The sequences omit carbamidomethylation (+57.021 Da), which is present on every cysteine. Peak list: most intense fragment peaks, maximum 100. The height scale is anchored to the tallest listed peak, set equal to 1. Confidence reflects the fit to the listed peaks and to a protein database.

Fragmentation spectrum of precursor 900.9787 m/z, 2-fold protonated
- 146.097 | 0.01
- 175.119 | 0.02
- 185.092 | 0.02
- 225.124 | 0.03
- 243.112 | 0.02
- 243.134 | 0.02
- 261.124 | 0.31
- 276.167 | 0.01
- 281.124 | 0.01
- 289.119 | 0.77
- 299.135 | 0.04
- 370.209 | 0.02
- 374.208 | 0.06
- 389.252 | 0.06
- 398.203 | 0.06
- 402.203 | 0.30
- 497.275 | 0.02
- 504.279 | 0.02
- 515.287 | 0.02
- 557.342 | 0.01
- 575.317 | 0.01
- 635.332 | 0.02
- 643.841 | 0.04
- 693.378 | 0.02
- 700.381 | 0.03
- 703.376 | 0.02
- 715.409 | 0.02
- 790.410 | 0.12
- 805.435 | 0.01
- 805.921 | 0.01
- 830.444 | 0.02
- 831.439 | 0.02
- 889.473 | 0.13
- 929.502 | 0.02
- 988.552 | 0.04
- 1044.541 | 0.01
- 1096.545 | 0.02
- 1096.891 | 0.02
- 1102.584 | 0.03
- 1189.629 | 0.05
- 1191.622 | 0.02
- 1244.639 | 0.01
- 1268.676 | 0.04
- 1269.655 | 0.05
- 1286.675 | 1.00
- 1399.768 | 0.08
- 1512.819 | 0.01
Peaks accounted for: 175.119 [y1], 276.167 [y2], 389.252 [y3], 504.279 [y4], 575.317 [y5], 703.376 [y6], 790.410 [y7], 889.473 [y8], 988.552 [y9], 1102.584 [y10], 1189.629 [y11], 1286.675 [y12], 643.841 [y12 2+], 1399.768 [y13], 700.381 [y13 2+], 289.119 [b2], 402.203 [b3], 515.287 [b4], 1268.676 [y12-H2O], 1269.655 [y12-NH3], 635.332 [y12-NH3 2+], 497.275 [b4-H2O], 261.124 [a2], 374.208 [a3], 185.092 [internal PS], 281.124 [internal PSN-H2O], 299.135 [internal PSN], 398.203 [internal PSNV]
Assignment: [+26.0157]-DFLLPSNVVSQADLTR (confidence 80%)
Neutral mass: 1799.943 Da

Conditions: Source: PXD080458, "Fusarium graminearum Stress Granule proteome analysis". Biological source: Fusarium graminearum. The sample was digested using trypsin. Source instrument: Q Exactive.